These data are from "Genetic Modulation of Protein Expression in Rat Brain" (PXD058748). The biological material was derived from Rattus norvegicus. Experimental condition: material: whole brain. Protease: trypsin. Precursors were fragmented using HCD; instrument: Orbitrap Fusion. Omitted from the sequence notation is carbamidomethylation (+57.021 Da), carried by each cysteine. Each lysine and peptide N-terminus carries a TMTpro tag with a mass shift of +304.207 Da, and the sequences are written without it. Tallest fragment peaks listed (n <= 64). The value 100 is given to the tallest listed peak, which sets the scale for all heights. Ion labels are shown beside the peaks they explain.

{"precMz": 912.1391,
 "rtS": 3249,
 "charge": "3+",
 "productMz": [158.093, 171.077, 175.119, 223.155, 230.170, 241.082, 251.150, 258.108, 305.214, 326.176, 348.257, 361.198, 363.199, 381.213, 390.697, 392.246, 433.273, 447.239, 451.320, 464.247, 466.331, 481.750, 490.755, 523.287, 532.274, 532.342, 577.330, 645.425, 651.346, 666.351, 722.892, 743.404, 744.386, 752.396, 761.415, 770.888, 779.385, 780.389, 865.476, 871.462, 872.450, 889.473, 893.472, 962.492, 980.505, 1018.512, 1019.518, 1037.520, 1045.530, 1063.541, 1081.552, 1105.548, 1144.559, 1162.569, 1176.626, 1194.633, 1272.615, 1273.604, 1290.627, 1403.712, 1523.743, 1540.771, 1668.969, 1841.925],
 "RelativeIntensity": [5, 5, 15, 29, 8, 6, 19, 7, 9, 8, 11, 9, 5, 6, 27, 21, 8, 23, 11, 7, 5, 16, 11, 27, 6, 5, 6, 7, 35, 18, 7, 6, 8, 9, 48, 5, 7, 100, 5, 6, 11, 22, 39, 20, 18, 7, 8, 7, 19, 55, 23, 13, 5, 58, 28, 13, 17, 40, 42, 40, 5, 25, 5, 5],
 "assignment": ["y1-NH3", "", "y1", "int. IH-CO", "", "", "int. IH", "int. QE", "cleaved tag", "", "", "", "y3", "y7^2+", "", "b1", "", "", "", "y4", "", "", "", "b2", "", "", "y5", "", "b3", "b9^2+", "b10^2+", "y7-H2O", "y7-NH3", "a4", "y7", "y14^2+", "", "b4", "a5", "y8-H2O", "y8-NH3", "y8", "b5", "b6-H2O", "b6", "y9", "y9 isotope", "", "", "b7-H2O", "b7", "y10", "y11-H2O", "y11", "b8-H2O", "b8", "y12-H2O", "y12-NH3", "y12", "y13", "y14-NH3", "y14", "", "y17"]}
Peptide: SMQELSTIHIQGSEQPSLTTSR 99%
Modifications: only the fixed ones; Elemental formula: C108[13C]7H193N31[15N]2O41S; Explained intensity: 81%; Cleavages seen: 19 of 21; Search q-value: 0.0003; From protein: A-type voltage-gated potassium channel KCND3 (Kcnd3, Q62897); Protein positions: 569-590; Protein's organism: Rattus norvegicus; Residues the ladder does not order: P16-S17, T20-S21